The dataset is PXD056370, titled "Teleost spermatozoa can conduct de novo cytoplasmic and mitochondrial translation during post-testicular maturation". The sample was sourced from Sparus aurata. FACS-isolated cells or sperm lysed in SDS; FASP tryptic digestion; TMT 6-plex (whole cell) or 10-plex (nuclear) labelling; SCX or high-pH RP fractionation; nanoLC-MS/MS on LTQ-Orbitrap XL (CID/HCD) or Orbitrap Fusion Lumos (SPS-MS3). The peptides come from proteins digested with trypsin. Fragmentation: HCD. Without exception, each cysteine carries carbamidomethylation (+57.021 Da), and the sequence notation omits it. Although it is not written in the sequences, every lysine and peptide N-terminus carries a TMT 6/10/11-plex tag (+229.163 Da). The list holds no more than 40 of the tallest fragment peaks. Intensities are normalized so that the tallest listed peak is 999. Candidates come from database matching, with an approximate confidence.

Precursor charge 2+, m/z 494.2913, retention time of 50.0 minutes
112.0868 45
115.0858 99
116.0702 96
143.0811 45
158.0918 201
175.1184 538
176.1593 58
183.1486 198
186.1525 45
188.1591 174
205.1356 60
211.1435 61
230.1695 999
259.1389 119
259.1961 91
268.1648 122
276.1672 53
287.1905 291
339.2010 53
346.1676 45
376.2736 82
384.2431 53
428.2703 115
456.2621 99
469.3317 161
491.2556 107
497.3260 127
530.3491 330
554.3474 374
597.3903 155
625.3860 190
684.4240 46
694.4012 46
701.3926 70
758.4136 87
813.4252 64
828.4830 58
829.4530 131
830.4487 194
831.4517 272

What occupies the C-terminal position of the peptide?
R = arginine.

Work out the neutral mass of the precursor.
Multiplying (m/z − 1.00728) by 2 gives a neutral mass of 986.568 Da.

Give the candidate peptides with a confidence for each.
GPLGASTR, 99%

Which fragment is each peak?
230.1695 cleaved tag
175.1184 y1
554.3474 b4
287.1905 b1
158.0918 y1-NH3
183.1486 int(PL-CO)
625.3860 b5
469.3317 a3
597.3903 a5
497.3260 b3
268.1648 int(PLG)
259.1389 y2-NH3
491.2556 y5
259.1961 a1
701.3926 y7
211.1435 int(PL)
339.2010 int(PLGA)
276.1672 y2
384.2431 b2
694.4012 b6-H2O
346.1676 y3-NH3
112.0868 immonium R-NH3

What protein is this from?
ATP synthase subunit alpha (ATP5F1A, A0A671TPX6), residues 161 to 168; the same sequence is also encoded elsewhere (other genes: 1).

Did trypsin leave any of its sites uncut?
Zero.